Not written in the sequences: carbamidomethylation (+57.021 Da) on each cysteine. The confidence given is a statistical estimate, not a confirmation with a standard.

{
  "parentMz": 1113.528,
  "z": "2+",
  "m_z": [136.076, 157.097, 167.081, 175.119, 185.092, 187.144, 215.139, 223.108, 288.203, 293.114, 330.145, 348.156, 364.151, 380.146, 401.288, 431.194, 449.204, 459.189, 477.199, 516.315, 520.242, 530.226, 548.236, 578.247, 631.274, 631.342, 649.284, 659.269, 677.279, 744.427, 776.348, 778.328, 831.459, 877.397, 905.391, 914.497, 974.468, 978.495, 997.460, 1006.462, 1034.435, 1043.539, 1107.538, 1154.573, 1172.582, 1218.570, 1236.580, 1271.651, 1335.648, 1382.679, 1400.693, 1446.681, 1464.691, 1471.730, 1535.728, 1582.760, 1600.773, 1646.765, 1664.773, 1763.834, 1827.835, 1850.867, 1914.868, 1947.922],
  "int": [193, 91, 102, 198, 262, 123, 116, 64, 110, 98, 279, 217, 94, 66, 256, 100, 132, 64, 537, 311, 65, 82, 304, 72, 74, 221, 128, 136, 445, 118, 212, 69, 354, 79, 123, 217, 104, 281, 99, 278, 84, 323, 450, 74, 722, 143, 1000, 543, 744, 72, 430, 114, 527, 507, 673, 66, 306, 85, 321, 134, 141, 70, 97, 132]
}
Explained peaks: 136.076 [Imm-Y]; 157.097 [internal PS-CO]; 167.081 [internal PS-H2O]; 175.119 [y1]; 185.092 [internal PS]; 187.144 [a2]; 215.139 [b2]; 288.203 [y2]; 293.114 [internal YE]; 330.145 [internal PSY-H2O]; 348.156 [internal PSY]; 364.151 [internal YEA]; 380.146 [internal SYE]; 401.288 [y3]; 449.204 [internal TPSY]; 477.199 [internal PSYE]; 516.315 [y4]; 548.236 [internal PSYEA]; 631.342 [y5]; 677.279 [internal PSYEAE]; 744.427 [y6]; 831.459 [y7]; 914.497 [y8-CH4SO]; 974.468 [y17-CH4SO++]; 978.495 [y8]; 997.460 [y17-H2O++]; 1006.462 [y17++]; 1043.539 [y9-CH4SO]; 1107.538 [y9]; 1172.582 [y10-CH4SO]; 1218.570 [y10-H2O]; 1236.580 [y10]; 1271.651 [y11-CH4SO]; 1335.648 [y11]; 1400.693 [y12-CH4SO]; 1446.681 [y12-H2O]; 1464.691 [y12]; 1471.730 [y13-CH4SO]; 1535.728 [y13]; 1600.773 [y14-CH4SO]; 1646.765 [y14-H2O]; 1664.773 [y14]; 1763.834 [y15-CH4SO]; 1827.835 [y15]; 1850.867 [y16-CH4SO]; 1914.868 [y16]; 1947.922 [y17-CH4SO]
Possible identities:
  ITPSYEAEVEEM(ox)SIDDIIR: secure
Modifications: oxidation on M12
Elemental formula: C95H152N22O37S
Calculated monoisotopic mass: 2225.0409 Da
Backbone bonds with an ion: 17 of 18
Neutral mass: 2225.041 Da
Stretches of unproven order: I1-T2

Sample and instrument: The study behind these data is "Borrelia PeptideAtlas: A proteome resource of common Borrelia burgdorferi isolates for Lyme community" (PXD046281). Species of origin: Borreliella burgdorferi. Experimental condition: run type: fraction series; strain: B31-5A4; extract: total proteome, high pH reversed-phase fractionation; fraction: fraction 11.